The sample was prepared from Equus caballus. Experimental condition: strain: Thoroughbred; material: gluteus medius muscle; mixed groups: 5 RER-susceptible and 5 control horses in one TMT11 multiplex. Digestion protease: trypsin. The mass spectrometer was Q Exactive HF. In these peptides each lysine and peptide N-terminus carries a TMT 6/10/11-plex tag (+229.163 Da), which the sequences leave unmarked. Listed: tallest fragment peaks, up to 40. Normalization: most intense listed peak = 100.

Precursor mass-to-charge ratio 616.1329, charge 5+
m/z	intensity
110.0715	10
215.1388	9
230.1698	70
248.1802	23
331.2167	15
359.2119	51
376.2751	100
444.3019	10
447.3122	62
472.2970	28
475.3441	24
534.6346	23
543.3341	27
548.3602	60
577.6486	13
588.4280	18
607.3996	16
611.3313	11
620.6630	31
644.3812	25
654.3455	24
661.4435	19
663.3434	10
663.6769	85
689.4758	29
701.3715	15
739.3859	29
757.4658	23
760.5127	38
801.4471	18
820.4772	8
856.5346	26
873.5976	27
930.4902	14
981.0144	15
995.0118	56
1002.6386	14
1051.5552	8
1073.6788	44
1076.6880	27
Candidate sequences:
1. IKEATERAEDEEEINAELTAK [98%]
PTMs: only the fixed ones | Chemical formula: C123[13C]12H225N30[15N]3O47 | Monoisotopic mass: 3075.6544 Da | Error: -8.5 ppm | Matched intensity: 53% | Backbone bonds with an ion: 10 of 20 | Species: Equus caballus | Order not fixed by the main ion series: I1-D10, A16-E17
What each peak is: 376.2751 (y1) | 447.3122 (y2) | 548.3602 (y3) | 661.4435 (y4) | 801.4471 (b10(2+)) | 534.6346 (b10(3+)) | 577.6486 (b11(3+)) | 930.4902 (b12(2+)) | 620.6630 (b12(3+)) | 995.0118 (b13(2+)) | 663.6769 (b13(3+)) | 1051.5552 (b14(2+)) | 701.3715 (b14(3+)) | 739.3859 (b15(3+)) | 215.1388 (int(LT)) | 230.1698 (tag ion)
Likely also present: EIATLVK (2+, m/z 616.40): 472.2970 (b2) | 475.3441 (y2) | 543.3341 (b3) | 588.4280 (y3) | 644.3812 (b4) | 689.4758 (y4) | 757.4658 (b5) | 760.5127 (y5) | 856.5346 (b6) | 873.5976 (y6)